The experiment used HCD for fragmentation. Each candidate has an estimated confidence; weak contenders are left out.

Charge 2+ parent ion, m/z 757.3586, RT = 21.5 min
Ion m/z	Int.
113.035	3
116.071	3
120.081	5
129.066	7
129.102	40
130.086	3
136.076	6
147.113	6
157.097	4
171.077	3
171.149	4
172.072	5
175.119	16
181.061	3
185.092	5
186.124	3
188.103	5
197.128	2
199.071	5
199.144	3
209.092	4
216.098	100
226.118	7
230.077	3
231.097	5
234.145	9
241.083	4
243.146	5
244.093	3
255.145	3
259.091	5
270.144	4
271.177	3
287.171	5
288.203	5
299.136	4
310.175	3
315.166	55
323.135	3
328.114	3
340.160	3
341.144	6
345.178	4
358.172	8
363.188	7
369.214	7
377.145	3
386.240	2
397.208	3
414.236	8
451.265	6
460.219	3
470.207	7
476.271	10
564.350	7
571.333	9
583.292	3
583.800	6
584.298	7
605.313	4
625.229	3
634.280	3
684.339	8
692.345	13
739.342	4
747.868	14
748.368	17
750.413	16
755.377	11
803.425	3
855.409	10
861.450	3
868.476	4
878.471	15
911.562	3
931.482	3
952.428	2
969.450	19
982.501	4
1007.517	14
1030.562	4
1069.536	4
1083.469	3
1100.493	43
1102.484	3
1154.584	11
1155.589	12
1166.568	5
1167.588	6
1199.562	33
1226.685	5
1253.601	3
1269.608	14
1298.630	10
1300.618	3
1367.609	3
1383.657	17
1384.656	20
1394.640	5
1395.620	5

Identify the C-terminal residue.
Lysine, K.

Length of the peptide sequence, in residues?
A total of 13 residues.

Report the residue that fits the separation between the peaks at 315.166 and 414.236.
Observed 99.070, residue mass 99.068, matched to valine (V).

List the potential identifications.
  TNVVMNYSEIESK	0.90

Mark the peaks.
147.113 y1, 234.145 y2, 363.188 y3, 476.271 y4, 605.313 y5, 692.345 y6, 855.409 y7, 969.450 y8, 1100.493 y9, 1199.562 y10, 1298.630 y11, 216.098 b2, 315.166 b3, 414.236 b4, 1367.609 b12, 129.102 y1-H2O, 130.086 y1-NH3, 345.178 y3-H2O, 952.428 y8-NH3, 1083.469 y9-NH3, 199.071 b2-NH3, 397.208 b4-NH3, 188.103 a2, 287.171 a3, 386.240 a4, 171.149 int. VV-CO, 199.144 int. VV, 136.076 imm. Y
Probable second peptide in the scan: KNDFEQGELYLR, charge 2, m/z 756.38; its peaks: 175.119 y1, 243.146 b2, 288.203 y2, 358.172 b3, 451.265 y3, 564.350 y4, 634.280 b5, 750.413 y6, 878.471 y7, 1007.517 y8, 1154.584 y9, 1269.608 y10, 1383.657 y11